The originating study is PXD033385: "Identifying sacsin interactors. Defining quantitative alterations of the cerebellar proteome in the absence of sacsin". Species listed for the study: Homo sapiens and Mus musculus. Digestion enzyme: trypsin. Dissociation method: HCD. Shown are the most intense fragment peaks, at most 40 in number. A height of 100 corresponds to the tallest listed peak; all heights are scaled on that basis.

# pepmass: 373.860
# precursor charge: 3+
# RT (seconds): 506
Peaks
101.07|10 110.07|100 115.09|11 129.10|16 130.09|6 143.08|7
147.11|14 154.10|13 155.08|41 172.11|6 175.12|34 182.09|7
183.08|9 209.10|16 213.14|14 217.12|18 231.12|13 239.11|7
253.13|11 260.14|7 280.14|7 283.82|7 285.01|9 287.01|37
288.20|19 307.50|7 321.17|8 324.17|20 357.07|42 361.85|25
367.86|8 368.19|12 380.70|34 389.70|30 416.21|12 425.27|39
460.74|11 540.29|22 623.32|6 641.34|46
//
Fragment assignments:
mz,ion
175.12,y1
288.20,y2
213.14,y3++
540.29,y4
641.34,y5
321.17,y5++
389.70,y6++
283.82,y7+++
460.74,y8++
307.50,y8+++
623.32,y5-H2O
380.70,y6-H2O++
416.21,y7-H2O++
182.09,b2-H2O
183.08,b2-NH3
253.13,b3-H2O
324.17,b4-H2O
231.12,b5-H2O++
101.07,a1
172.11,a2
367.86,parent-H2O+++
368.19,parent-NH3+++
115.09,internal AA-CO
143.08,internal AA
209.10,internal AH
239.11,internal HT
280.14,internal AAH
110.07,imm(H)
Top hit: QAAAHTDHLR (prob. 0.99)
Modified residues: none | Chemical formula: C46H74N18O15 | Theoretical neutral mass: 1118.5581 Da | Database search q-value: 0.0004 | Observed mass: 1118.558 Da | Order not fixed by the main ion series: Q1-A2